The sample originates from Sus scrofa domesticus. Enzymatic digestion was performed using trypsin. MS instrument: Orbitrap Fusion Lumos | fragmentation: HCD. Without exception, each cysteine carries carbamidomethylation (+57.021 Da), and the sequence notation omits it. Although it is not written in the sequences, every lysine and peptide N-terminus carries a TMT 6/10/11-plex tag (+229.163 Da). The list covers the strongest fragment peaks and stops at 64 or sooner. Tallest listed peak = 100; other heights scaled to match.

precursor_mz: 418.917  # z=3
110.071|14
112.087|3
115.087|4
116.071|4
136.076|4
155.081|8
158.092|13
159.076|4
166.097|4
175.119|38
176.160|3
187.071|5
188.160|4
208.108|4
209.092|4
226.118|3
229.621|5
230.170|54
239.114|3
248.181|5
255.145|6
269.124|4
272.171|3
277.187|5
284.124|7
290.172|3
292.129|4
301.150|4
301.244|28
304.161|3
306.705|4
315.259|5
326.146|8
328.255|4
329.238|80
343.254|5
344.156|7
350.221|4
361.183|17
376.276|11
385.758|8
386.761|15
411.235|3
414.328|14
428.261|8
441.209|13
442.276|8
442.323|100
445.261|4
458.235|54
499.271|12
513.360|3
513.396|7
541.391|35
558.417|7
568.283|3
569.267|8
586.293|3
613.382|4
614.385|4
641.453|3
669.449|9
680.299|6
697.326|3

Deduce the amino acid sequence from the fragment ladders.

Precursor m/z = 418.917, charge = 3+, neutral mass = 1253.729 Da.

The y series is read from the C-terminus and starts from water plus a proton (19.018):
y1 175.119: +156.101 = R
y2 304.161: +129.042 = E
y3 361.183: +57.022 = G
y4 458.235: +97.052 = P
y5 586.293: +128.058 = Q
Last y -> MH+ (whole peptide): 668.44 = an open gap

From the N-terminus, the b series, with one proton (1.007) as its origin:
b1 329.238: +328.231 = V with the terminal +229.16
b2 442.323: +113.085 = L/I
b3 541.391: +99.068 = V
b4 669.449: +128.058 = Q

Match: VIVQQPGER, calculated mass 1253.729 Da. Caveat: nothing in these steps tells L from I.

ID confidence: very high, 99%
Fragment annotation: 112.087 -> immonium R-NH3; 155.081 -> internal PG; 158.092 -> y1-NH3; 159.076 -> internal GE-CO; 175.119 -> y1; 187.071 -> internal GE; 226.118 -> internal QP; 229.621 -> y4²⁺; 230.170 -> cleaved tag; 284.124 -> internal PGE; 301.244 -> a1; 304.161 -> y2; 329.238 -> b1; 344.156 -> y3-NH3; 361.183 -> y3; 414.328 -> a2; 441.209 -> y4-NH3; 442.323 -> b2; 458.235 -> y4; 513.396 -> a3; 541.391 -> b3; 568.283 -> y5-H2O; 569.267 -> y5-NH3; 586.293 -> y5; 641.453 -> a4; 669.449 -> b4; 697.326 -> y6-NH3